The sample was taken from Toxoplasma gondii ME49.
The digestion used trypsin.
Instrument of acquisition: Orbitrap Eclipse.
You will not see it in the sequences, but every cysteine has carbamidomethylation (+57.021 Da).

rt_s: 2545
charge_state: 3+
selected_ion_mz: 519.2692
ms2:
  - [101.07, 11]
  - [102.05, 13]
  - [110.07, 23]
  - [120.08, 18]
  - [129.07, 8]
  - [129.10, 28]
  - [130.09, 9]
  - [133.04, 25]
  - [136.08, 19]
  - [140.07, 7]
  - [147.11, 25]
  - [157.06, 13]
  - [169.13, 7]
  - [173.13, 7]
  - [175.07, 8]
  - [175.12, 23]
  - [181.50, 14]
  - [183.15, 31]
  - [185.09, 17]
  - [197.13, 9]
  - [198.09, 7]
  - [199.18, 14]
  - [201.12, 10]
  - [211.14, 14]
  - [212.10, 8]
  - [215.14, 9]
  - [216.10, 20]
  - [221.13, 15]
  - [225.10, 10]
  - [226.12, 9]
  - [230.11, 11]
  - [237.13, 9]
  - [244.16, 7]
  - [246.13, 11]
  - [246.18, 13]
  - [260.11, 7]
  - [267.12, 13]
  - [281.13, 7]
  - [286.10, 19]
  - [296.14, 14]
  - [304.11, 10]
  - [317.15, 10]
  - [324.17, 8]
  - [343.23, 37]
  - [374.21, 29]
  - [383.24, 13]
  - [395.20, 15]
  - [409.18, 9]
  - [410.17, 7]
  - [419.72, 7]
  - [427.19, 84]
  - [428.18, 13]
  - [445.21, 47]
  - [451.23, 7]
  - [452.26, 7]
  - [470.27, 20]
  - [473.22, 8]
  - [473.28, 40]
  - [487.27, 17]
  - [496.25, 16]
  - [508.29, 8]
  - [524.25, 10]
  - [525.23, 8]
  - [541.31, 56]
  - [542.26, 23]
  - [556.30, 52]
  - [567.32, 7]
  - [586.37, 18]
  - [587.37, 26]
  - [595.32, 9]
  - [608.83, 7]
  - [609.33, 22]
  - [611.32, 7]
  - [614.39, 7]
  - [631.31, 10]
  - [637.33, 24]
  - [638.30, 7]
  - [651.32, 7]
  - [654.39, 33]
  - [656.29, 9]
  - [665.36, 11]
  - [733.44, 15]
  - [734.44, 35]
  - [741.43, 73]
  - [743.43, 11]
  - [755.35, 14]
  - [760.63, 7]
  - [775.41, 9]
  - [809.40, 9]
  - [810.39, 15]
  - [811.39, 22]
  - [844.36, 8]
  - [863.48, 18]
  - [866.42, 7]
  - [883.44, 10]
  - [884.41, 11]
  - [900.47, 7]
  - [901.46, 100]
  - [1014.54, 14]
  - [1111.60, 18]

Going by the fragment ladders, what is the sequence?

The precursor is at m/z 519.2692, its charge is 3+, and its neutral mass is 1554.786 Da.

Here is the y series, read from the C-terminus and starting from water plus a proton (19.018):
y1 147.11: +128.09 = K
y2 246.18: +99.07 = V
y3 383.24: +137.06 = H
y4 470.27: +87.03 = S
y5 541.31: +71.04 = A
y6 654.39: +113.08 = L/I
y7 741.43: +87.04 = S
y8 901.46: +160.03 = C(+57.02)
y9 1014.54: +113.08 = L/I
y10 1111.60: +97.06 = P
Final y -> MH+: 444.19 = a stretch of undetermined residues

From the N-terminus, the b series, with one proton (1.007) as its origin:
b2 230.11: +229.10 = a gap consistent with Q + T
b3 317.15: +87.04 = S
b4 445.21: +128.06 = Q
b5 542.26: +97.05 = P

Sequence with mass gaps: (229.10 Da)SQPLCSLASHVK. Any L could be I.

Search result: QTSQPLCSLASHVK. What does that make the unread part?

229.10: QT, 229.106 by calculation
Total: 1554.782 Da calculated, 1554.786 Da from the precursor.

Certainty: confident, 99%
Annotation: a1 (101.07), imm H (110.07), y1-H2O (129.10), y1-NH3 (130.09), imm C(cam) (133.04), y1 (147.11), int SL-CO (173.13), int PL-CO (183.15), int SQ-H2O (198.09), int SL (201.12), int PL (211.14), b2-H2O (212.10), int SQ (216.10), int SH (225.10), int QP (226.12), b2 (230.11), int HV (237.13), y2 (246.18), int ASH (296.14), b3 (317.15), int SHV (324.17), y3 (383.24), int ASHV (395.20), b4-H2O (427.19), b4-NH3 (428.18), b4 (445.21), y8^2+ (451.23), y4-H2O (452.26), y4 (470.27), b5-H2O (524.25), b5-NH3 (525.23), y5 (541.31), b5 (542.26), y10^2+ (556.30), y11-H2O^2+ (611.32), b6-H2O (637.33), y6 (654.39), y7 (741.43), y8-H2O (883.44), y8 (901.46), y9 (1014.54), y10 (1111.60)
Apparently also in the isolation window: SSEFLVGAAR, charge 2, m/z 518.77; its peaks: b2 (175.07), y1 (175.12), b3 (304.11), y4 (374.21), y5 (473.28), y6 (586.37), y7 (733.44)